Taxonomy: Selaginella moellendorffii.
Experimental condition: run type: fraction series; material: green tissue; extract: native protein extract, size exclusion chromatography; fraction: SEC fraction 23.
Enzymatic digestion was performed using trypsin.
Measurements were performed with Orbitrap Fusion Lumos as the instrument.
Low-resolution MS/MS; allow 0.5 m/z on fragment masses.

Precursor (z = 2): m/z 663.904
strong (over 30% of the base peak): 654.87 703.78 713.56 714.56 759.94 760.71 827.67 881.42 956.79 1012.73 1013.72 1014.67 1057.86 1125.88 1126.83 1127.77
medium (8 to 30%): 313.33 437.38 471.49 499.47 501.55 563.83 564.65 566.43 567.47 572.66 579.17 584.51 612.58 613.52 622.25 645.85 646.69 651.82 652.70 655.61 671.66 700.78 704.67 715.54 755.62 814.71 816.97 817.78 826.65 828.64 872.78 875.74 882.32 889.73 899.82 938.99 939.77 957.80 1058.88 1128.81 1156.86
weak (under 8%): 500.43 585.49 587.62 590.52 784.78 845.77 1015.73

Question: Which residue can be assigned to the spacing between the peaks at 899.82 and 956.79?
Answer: The gap is 56.97, which matches glycine (G), residue mass 57.02.

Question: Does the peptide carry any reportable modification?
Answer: Modifications to report: none.

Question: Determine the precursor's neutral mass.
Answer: The value is 1325.793 Da, the product of (m/z − 1.00728) and 2.

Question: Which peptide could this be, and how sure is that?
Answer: VAVTGDIVALAGLK
ID confidence: confident, 99%

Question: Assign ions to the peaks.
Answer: {"501.55": "y5", "572.66": "y6", "579.17": "y12^2+", "654.87": "precursor-H2O^2+", "671.66": "y7", "755.62": "b8", "784.78": "y8", "826.65": "b9", "899.82": "y9", "956.79": "y10", "957.80": "y10 isotope", "1057.86": "y11", "1058.88": "y11 isotope", "1156.86": "y12"}

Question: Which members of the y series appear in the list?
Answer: y5, y6, y7, y8, y9, y10, y11 and y12.